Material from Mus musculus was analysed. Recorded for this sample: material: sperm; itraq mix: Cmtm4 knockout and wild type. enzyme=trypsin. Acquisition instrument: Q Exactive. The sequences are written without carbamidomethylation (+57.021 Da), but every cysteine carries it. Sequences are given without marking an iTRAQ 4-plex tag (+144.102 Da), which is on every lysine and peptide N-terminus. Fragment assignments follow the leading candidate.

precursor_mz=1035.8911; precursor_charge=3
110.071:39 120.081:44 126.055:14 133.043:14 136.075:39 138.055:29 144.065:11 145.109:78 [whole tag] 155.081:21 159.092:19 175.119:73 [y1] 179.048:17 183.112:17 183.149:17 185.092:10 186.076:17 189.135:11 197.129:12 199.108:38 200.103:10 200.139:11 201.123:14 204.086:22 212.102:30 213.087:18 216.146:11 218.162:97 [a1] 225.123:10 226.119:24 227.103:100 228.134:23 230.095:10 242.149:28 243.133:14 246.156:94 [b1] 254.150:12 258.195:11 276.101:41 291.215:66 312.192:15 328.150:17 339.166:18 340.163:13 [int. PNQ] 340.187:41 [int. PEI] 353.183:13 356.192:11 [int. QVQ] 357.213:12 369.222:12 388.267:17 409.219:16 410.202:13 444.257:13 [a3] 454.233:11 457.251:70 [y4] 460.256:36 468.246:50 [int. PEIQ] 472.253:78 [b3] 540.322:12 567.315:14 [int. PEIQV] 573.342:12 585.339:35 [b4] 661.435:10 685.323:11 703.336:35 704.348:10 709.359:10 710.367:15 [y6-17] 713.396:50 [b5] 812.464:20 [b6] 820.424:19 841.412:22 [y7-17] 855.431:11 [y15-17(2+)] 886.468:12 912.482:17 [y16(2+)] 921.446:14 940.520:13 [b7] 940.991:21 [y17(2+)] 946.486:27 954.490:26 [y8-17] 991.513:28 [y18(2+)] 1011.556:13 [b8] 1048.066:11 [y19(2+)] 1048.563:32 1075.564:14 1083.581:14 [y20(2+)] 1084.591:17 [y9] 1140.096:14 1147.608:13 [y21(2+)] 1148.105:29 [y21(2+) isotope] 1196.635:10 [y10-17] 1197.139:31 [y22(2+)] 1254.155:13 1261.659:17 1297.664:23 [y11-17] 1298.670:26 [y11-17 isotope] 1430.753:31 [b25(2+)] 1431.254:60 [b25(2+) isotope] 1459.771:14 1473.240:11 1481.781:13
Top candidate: TPEIQVQALTGPNQGITEILMNRPNAR (confidence 0.99)
PTMs: only the fixed ones
Elemental formula: C130[13C]3H225N40[15N]O42S
Theoretical neutral mass: 3104.6523 Da
Precursor error: -0.3 ppm
Bond coverage: 14 of 26
Protein's organism: Mus musculus
Order not shown by the fragments: P2-E3, P12-E18, I19-R23, P24-N25